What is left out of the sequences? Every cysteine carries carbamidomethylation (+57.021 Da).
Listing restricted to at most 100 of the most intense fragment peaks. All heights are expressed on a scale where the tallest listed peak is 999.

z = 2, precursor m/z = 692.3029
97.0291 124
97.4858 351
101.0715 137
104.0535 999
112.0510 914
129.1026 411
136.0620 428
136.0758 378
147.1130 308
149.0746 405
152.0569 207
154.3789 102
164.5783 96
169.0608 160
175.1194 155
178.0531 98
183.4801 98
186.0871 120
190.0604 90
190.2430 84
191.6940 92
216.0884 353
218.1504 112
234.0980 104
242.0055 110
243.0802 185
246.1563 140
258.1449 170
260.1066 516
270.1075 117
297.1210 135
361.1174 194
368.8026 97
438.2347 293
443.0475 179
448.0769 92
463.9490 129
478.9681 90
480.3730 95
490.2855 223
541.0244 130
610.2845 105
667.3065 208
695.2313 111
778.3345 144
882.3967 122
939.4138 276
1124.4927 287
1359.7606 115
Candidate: MQGQGSQGGDYQK
Probability: 99%
Molecular formula: C55H86N18O22S
Theoretical neutral mass: 1382.5885 Da
Explained intensity: 43%
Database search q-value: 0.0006
Order not shown by the fragments: M1-Q2, G3-Q4, S6-Q7, G9-D10, Y11-Q12
Assigned peaks: 101.0715 -> Imm-Q, 104.0535 -> Imm-M, 129.1026 -> y1-H2O, 136.0758 -> Imm-Y, 147.1130 -> y1, 243.0802 -> b2-NH3, 258.1449 -> y2-NH3, 260.1066 -> b2, 438.2347 -> y3, 610.2845 -> y5, 667.3065 -> y6, 778.3345 -> y7-NH3, 882.3967 -> y8, 939.4138 -> y9, 1124.4927 -> y11

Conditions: Conditions of this sample: organism: Montipora capitata; material: coral tissue and skeletal matrix. Proteins were subjected to digestion with trypsin. The peptide ions were fragmented by HCD; the mass spectrometer was Q Exactive.